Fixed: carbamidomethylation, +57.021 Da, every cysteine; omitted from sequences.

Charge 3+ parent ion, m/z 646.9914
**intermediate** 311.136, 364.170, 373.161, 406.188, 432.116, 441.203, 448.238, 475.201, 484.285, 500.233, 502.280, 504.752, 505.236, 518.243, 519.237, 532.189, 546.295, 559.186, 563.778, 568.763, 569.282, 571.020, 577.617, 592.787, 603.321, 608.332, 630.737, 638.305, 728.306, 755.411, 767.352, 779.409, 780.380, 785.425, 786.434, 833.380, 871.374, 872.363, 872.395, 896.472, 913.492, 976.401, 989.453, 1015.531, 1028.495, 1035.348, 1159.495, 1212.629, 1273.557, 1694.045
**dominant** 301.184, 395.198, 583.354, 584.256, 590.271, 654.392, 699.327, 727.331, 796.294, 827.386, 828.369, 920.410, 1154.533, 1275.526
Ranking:
1) FYAHAHTPTQMAVSLHK (99%)
Mods: none
Chemical formula: C88H131N25O23S
Intensity explained: 34%
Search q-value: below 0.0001
Protein: Cerebellin 13 (cbln13, A0A6P6JM62)
Ions assigned: b2 at 311.136; b6++ at 364.170; y8-H2O++ at 448.238; y4 at 484.285; b4 at 519.237; b10-H2O++ at 568.763; y5 at 583.354; b5 at 590.271; y6 at 654.392; b6 at 727.331; y14++ at 779.409; y7 at 785.425; b7 at 828.369; y8-NH3 at 896.472; y8 at 913.492; b10 at 1154.533; y11 at 1212.629

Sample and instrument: Digestion enzyme: trypsin. What were the spectra measured on? timsTOF Pro.